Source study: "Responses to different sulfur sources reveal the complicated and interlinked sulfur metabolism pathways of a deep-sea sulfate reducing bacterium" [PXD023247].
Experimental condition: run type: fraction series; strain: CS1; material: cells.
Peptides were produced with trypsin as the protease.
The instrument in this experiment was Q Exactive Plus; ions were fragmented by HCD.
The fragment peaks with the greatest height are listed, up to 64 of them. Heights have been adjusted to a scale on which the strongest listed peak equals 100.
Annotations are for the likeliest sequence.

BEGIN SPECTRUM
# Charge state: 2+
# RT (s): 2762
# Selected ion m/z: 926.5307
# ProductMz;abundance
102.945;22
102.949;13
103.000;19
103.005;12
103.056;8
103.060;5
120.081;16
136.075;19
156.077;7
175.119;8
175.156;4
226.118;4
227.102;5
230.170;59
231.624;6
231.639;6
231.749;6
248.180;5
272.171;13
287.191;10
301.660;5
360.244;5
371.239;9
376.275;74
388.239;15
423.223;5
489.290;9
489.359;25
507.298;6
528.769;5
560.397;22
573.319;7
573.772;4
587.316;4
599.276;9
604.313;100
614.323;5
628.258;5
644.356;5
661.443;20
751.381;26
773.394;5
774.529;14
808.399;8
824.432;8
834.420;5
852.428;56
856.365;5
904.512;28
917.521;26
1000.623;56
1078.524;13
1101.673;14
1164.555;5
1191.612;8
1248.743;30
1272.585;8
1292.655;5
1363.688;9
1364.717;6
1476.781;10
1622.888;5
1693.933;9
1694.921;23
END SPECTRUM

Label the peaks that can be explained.
376.275 y1+ +K[TMT6plex] | 489.359 y2+ +L | 560.397 y3+ +A | 661.443 y4+ +T | 774.529 y5+ +L | 1000.623 y7+ +PQ[Deamidated] | 1101.673 y8+ +T | 1248.743 y9+ +F | 287.191 b1+ +[TMT6plex]-G | 388.239 b2+ +T | 489.290 b3+ +T | 604.313 b4+ +D | 751.381 b5+ +F | 852.428 b6+ +T | 1078.524 b8+ +PQ[Deamidated] | 1191.612 b9+ +L | 1292.655 b10+ +T | 1363.688 b11+ +A | 1476.781 b12+ +L | 834.420 b6-H2O+ | 360.244 a2+ | 824.432 a6+ | 917.521 precursor-H2O++ | 227.102 int. PQ[Deamidated] | 120.081 immonium F | 230.170 intact tag

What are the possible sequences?
- [TMT6plex]-GTTDFTPQ[Deamidated]LTALK[TMT6plex] - 98%

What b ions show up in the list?
b1, b2, b3, b4, b5, b6, b8, b9, b10, b11 and b12.

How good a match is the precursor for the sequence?
Expected m/z 926.5270; deviation +4.0 ppm.

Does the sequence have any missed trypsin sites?
No missed sites.

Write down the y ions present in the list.
y1, y2, y3, y4, y5, y7, y8 and y9.